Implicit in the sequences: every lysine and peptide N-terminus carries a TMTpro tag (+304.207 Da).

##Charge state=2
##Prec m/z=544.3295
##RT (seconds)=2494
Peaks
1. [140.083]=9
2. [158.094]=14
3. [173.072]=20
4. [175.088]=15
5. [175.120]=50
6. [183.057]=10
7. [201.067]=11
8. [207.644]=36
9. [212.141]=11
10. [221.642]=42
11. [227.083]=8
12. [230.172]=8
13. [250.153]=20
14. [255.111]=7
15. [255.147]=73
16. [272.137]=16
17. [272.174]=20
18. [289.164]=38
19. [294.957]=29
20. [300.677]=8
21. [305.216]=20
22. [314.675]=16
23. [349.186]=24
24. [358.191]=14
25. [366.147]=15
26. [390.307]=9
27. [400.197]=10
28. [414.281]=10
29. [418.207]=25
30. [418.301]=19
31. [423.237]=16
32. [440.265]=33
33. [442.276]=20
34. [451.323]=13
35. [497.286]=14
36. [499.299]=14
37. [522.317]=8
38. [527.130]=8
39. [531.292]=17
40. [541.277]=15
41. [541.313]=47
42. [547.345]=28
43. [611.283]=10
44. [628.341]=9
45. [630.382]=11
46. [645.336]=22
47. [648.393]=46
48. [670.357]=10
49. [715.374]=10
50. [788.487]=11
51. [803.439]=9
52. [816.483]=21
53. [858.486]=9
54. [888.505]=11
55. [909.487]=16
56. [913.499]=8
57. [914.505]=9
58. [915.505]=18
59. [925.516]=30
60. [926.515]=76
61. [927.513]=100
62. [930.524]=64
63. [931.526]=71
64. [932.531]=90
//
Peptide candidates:
- IETPAPR	0.85
- LETPAPR	0.15
I/L variants: identical fragment masses.
PTMs: only the fixed ones; Elemental formula: C42[13C]7H83N11[15N]2O14; Mass error: +7.9 ppm; Observed mass: 1086.644 Da
Fragment ions (top candidate): 158.094 (y(1)-NH3), 175.120 (y(1)), 255.147 (y(2)-NH3), 272.174 (y(2)), 305.216 (intact tag), 390.307 (a(1)), 418.301 (b(1)), 423.237 (y(4)-NH3), 440.265 (y(4)), 541.313 (y(5)), 547.345 (b(2)), 630.382 (b(3)-H2O), 648.393 (b(3)), 670.357 (y(6)), 788.487 (a(5)), 816.483 (b(5))

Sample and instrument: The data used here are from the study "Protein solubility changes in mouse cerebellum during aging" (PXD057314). This sample is of Mus musculus origin. Recorded for this sample: run type: fraction series; material: cerebellum; fraction: 54. Proteins were cut into peptides with trypsin. Instrument: Orbitrap Exploris 480 (fragmentation by HCD).